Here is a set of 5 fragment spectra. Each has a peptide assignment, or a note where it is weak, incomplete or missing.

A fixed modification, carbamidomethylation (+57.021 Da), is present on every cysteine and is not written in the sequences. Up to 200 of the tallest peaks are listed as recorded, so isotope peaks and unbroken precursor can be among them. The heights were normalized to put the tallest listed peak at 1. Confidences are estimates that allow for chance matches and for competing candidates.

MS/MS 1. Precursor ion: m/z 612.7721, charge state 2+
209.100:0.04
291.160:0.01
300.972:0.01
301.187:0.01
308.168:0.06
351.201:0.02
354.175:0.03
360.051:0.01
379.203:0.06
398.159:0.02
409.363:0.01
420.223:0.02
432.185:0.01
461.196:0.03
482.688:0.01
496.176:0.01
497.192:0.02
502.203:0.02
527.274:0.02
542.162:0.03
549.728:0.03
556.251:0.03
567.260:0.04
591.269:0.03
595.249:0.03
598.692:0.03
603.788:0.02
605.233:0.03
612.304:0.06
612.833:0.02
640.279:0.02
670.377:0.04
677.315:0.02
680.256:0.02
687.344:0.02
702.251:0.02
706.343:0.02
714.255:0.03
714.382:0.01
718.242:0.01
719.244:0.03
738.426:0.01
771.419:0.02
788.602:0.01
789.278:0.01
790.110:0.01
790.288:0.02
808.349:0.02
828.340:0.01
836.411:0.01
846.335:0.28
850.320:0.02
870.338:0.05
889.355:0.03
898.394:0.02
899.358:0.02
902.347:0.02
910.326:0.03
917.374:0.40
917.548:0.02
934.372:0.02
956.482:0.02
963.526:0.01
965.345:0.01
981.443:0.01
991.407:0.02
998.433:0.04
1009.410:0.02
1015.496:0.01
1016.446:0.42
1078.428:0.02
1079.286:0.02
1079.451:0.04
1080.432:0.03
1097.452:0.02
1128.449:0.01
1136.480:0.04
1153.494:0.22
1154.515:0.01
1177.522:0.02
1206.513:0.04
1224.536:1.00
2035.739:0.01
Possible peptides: {"AHQNHEETMK": "90%"}
Marked peaks: 1224.54 precursor, 1016.45 y8, 846.34 b7, 1153.49 y9, 379.20 y3, 1136.48 y9-NH3, 209.10 b2, 998.43 y8-H2O, 1078.43 b9, 497.19 HEET internal, 828.34 b7-H2O

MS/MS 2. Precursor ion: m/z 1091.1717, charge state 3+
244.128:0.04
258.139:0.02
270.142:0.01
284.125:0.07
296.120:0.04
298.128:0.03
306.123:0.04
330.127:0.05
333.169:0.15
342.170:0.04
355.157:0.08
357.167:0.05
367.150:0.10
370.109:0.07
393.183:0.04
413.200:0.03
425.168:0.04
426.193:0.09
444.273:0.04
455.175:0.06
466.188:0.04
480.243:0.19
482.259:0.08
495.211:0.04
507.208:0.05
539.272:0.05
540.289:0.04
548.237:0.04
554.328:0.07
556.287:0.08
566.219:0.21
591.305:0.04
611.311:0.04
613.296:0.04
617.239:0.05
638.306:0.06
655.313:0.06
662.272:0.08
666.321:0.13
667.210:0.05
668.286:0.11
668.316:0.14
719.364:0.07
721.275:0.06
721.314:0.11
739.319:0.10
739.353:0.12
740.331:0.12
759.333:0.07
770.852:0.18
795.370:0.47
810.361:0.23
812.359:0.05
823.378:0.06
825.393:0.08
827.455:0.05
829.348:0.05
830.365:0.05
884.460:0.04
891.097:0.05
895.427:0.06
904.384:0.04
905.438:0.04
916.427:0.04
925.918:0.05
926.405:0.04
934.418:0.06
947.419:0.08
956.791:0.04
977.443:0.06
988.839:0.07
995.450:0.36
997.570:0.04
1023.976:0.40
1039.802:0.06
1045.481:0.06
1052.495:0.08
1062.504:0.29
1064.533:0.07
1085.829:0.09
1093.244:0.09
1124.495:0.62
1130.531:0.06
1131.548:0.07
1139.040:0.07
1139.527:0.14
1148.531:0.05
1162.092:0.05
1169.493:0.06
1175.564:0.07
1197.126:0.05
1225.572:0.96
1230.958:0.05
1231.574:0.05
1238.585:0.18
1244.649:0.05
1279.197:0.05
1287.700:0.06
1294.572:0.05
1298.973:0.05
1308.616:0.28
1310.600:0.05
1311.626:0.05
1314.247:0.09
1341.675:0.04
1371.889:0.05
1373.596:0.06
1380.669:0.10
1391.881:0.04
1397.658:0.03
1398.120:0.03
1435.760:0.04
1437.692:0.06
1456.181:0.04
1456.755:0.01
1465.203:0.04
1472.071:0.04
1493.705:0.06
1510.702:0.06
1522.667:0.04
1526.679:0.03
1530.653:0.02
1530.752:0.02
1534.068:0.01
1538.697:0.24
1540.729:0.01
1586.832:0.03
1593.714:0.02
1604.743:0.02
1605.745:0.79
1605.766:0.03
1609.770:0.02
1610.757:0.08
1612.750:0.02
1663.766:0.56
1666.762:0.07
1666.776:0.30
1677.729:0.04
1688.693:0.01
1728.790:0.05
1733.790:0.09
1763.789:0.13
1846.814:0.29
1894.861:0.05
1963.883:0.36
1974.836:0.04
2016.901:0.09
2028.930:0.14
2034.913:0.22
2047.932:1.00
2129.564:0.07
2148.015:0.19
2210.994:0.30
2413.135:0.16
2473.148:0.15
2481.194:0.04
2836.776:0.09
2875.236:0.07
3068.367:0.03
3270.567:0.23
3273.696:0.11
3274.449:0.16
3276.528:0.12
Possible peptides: {"KSDLFQDDLYPDTAGPEAALEAEEWFEGK": "90%"}
Marked peaks: 1225.57 b10, 1605.75 y14, 1124.50 y9, 795.37 y6, 1023.98 y19 2+, 1963.88 b18, 995.45 y8, 1062.50 b9, 1308.62 y11, 1538.70 b13, 2034.91 b19, 480.24 y4, 2148.02 b20, 2028.93 y19-H2O, 666.32 y5, 1763.79 b16, 1733.79 y16, 2016.90 b19-H2O, 482.26 PEAAL internal, 284.13 GPE internal, 1666.76 b15, 1139.04 b21 2+, 719.36 b6, 1130.53 b21-NH3 2+, 1045.48 b9-NH3, 823.38 y15-NH3 2+, 1510.70 a13, 977.44 y8-H2O, 330.13 EAE internal, 507.21 DDLY internal, 1294.57 b24-H2O 2+, 613.30 b10 2+, 591.31 b5, 3068.37 b27

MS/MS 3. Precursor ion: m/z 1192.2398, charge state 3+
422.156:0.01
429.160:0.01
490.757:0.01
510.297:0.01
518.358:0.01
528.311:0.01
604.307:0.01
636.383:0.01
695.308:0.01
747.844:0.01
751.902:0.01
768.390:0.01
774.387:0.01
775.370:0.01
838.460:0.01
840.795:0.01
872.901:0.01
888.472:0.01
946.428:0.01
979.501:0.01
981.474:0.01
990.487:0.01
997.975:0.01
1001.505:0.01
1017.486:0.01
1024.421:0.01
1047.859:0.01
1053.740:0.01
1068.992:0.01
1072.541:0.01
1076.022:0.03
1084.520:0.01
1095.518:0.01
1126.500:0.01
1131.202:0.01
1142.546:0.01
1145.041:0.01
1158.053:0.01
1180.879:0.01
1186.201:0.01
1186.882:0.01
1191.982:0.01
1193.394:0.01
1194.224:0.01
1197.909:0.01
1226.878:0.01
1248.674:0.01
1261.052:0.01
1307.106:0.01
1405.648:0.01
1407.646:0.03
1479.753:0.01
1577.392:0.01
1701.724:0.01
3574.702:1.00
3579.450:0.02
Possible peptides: {"KGTLGAMDLGGASTQITFETTSPSEDPDNEVHLR": "60%"}
Marked peaks: 3574.70 precursor, 1407.65 y12, 1076.02 b22-NH3 2+, 1158.05 y20 2+, 981.47 b20-H2O 2+, 990.49 b20 2+, 1307.11 y24-H2O 2+, 528.31 b6, 510.30 b6-H2O, 1084.52 b22 2+, 979.50 y8, 747.84 y13 2+, 1001.51 b11, 774.39 b8, 1142.55 b13-NH3, 1072.54 b12

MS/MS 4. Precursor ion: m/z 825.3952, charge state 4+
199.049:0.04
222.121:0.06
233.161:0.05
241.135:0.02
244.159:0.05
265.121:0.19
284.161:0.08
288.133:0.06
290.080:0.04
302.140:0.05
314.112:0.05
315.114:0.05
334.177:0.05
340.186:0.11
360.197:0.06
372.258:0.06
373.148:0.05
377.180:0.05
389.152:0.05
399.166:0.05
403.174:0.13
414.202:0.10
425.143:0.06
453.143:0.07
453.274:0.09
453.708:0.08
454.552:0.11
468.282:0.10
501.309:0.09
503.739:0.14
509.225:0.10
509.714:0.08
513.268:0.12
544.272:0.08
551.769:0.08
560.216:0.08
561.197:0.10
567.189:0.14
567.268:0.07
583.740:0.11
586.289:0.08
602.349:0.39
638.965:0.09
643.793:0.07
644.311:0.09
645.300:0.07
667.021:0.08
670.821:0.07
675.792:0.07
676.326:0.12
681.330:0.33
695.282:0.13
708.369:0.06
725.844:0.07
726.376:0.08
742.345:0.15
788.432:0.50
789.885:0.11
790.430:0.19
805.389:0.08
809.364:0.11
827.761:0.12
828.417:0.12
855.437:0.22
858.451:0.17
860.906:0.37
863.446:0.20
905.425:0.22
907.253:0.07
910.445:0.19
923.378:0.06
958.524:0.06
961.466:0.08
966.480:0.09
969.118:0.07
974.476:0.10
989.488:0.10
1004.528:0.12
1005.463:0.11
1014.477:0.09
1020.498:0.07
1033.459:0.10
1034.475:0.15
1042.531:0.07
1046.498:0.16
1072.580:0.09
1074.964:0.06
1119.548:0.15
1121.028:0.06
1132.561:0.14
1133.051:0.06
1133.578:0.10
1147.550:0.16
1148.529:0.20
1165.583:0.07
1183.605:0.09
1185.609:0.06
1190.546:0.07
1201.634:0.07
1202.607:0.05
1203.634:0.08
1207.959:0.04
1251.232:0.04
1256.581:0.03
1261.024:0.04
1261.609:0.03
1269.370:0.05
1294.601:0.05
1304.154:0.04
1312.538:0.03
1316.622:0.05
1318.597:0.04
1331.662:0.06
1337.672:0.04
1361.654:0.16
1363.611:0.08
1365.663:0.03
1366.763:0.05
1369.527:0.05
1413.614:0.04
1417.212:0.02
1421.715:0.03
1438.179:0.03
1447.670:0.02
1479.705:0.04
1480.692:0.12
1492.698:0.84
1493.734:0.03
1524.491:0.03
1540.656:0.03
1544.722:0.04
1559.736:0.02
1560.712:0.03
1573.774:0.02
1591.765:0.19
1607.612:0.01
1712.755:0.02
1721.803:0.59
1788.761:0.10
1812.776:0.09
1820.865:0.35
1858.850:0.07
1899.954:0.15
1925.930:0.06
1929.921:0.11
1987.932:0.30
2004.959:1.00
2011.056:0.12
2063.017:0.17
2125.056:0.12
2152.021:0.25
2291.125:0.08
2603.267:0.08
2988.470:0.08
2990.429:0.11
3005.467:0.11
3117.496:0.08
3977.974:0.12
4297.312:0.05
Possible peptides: {"YECNKPLELFGQVEVMCENGIWTEKPK": "99%"}
Marked peaks: 2004.96 y17, 1492.70 y12, 788.43 y6, 602.35 y5, 860.91 y14 2+, 681.33 y11 2+, 1987.93 y17-NH3, 2152.02 y18, 905.43 b7, 1591.77 y13, 265.12 a2, 910.45 y15 2+, 1147.55 b9, 1361.65 y11, 1034.48 b8, 1119.55 a9, 567.19 b4, 403.17 CNK internal, 695.28 b5, 676.33 b11 2+, 789.89 b13 2+, 1929.92 y16-H2O, 454.55 y11 3+, 340.19 PLE internal, 414.20 GQVE internal, 509.23 b8-NH3 2+, 974.48 y16 2+, 468.28 KPLE internal, 1072.58 y9, 1183.61 y10-H2O, 501.31 y4, 453.27 PLEL internal, 2988.47 y25-H2O, 3117.50 y26-H2O, 1190.55 b20-H2O 2+, 453.14 b3, 1201.63 y10, 958.52 y8, 372.26 y3, 425.14 a3, 288.13 WT internal, 1294.60 b10, 290.08 EC internal, 1479.71 b12, 1573.77 y13-H2O, 1559.74 y26-NH3 2+

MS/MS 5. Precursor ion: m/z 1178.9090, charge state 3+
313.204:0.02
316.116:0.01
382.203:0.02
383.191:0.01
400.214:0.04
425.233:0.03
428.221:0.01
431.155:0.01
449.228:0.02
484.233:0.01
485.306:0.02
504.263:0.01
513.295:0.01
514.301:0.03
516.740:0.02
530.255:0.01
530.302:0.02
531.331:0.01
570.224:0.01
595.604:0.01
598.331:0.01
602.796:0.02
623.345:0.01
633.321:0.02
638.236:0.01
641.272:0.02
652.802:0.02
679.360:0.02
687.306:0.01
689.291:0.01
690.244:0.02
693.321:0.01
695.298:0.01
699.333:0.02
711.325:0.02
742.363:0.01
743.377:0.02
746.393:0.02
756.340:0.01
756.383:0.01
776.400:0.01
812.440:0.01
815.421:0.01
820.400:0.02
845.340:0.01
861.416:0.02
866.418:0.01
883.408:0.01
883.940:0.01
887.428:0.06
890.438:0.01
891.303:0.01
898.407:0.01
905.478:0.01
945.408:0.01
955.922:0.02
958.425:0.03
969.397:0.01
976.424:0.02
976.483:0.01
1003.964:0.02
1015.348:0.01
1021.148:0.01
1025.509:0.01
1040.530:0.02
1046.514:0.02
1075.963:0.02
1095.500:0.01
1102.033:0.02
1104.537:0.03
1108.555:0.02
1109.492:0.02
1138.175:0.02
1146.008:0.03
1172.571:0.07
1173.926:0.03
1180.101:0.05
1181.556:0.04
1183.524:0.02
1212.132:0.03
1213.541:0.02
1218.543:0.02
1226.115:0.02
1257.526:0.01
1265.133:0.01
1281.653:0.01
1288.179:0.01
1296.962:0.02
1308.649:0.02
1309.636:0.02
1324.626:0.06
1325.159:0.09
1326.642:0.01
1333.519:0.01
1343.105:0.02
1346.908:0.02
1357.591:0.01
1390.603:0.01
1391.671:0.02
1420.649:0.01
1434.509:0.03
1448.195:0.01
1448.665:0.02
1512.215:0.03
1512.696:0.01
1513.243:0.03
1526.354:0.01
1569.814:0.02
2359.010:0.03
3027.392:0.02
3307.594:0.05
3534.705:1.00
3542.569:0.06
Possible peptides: {"INTAIQDMPESQEIAQLLSGSYIHYFHCLR": "60%"}
Marked peaks: 1324.63 y22 2+, 887.43 b8, 3307.59 y28, 400.21 b4, 1183.52 b11-NH3, 382.20 b4-H2O, 516.74 y7 2+, 1308.65 y9, 485.31 a5, 383.19 b4-NH3, 1095.50 b10-H2O, 623.35 b6-H2O, 513.30 b5, 756.38 b7

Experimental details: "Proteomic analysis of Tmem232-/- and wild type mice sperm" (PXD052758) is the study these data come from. Sample: Mus musculus. Digest: trypsin. MS instrument: timsTOF Pro. Peaks come from MaxQuant's processed lists, in which most multiply charged fragments are given as 1+.